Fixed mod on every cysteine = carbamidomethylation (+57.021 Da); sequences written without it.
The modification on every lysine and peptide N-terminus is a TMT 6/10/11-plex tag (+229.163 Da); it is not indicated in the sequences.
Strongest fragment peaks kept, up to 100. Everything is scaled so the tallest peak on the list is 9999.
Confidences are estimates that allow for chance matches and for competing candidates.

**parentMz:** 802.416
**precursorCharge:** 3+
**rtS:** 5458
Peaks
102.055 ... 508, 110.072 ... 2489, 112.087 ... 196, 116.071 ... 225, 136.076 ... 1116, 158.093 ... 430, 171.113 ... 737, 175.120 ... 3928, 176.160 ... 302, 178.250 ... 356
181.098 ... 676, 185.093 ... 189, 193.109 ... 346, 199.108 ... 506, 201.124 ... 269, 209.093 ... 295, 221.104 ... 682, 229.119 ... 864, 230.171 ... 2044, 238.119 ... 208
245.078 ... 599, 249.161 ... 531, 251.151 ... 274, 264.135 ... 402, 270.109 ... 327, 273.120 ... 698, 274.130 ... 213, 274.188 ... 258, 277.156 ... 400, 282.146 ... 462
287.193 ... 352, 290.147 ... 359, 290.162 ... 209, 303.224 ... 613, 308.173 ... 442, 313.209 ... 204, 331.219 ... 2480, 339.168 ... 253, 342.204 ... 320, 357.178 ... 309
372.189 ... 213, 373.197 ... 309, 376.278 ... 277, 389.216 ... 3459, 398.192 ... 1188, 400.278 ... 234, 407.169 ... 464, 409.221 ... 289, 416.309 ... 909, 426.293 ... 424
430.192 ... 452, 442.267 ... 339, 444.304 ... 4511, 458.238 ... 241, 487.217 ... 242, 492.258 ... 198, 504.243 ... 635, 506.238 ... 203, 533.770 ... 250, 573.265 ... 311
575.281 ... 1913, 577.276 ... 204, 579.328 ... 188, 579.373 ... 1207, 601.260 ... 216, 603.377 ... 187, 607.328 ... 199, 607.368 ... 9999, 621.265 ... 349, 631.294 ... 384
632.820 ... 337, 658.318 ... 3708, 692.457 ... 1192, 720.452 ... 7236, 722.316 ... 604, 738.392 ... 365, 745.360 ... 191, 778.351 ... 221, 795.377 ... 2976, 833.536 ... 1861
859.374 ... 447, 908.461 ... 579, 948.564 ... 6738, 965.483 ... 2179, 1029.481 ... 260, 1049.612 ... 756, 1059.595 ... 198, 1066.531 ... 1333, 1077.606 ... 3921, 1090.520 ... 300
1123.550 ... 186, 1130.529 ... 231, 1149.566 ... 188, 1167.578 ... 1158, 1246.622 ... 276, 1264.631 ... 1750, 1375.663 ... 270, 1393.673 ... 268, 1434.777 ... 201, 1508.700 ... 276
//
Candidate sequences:
1. TIYILDEPTTGLHM[+15.9949]ADVDR | 99%
Modified residues: oxidation on M14
Chemical formula: C102[13C]4H170N25[15N]O35S
Calculated mass: 2404.2147 Da
Organism: Desulfitobacterium hafniense
Order not shown by the fragments: P8-T9, G11-L12
Peak labels: immonium E 102.055 | immonium H 110.072 | immonium R-NH3 112.087 | immonium Y 136.076 | y1-NH3+ 158.093 | internal GL 171.113 | y1+ 175.120 | internal PT-H2O 181.098 | internal PT 199.108 | internal LD-CO 201.124 | internal LD 229.119 | cleaved tag 230.171 | internal DE 245.078 | internal IY-CO 249.161 | internal LH 251.151 | y2-NH3+ 273.120 | internal IY 277.156 | y2+ 290.147 | a1+ 303.224 | internal GLH 308.173 | b1+ 331.219 | internal ILD 342.204 | internal PTTG 357.178 | y3-NH3+ 372.189 | y3+ 389.216 | y7-CH4SO++ 398.192 | internal TGLH 409.221 | a2+ 416.309 | b2-H2O+ 426.293 | y7++ 430.192 | b2+ 444.304 | y4-NH3+ 487.217 | y4+ 504.243 | y9-H2O++ 506.238 | y5+ 575.281 | a3+ 579.373 | b3+ 607.368 | y6-CH4SO+ 658.318 | a4+ 692.457 | b4+ 720.452 | y6+ 722.316 | y7-CH4SO+ 795.377 | b5+ 833.536 | y7+ 859.374 | y8-CH4SO+ 908.461 | b6+ 948.564 | y9-CH4SO+ 965.483 | y9+ 1029.481 | a7+ 1049.612 | b7-H2O+ 1059.595 | y10-CH4SO+ 1066.531 | b7+ 1077.606 | y10+ 1130.529 | y11-CH4SO+ 1167.578 | y12-CH4SO+ 1264.631 | y13-CH4SO+ 1393.673 | y14-CH4SO+ 1508.700

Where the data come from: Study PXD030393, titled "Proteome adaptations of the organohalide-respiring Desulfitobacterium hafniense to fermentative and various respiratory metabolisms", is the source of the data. The biological material was derived from Desulfitobacterium hafniense DCB-2. The peptides result from digestion with trypsin. The fragmentation method was HCD, and the measurements were made on Orbitrap Fusion Lumos.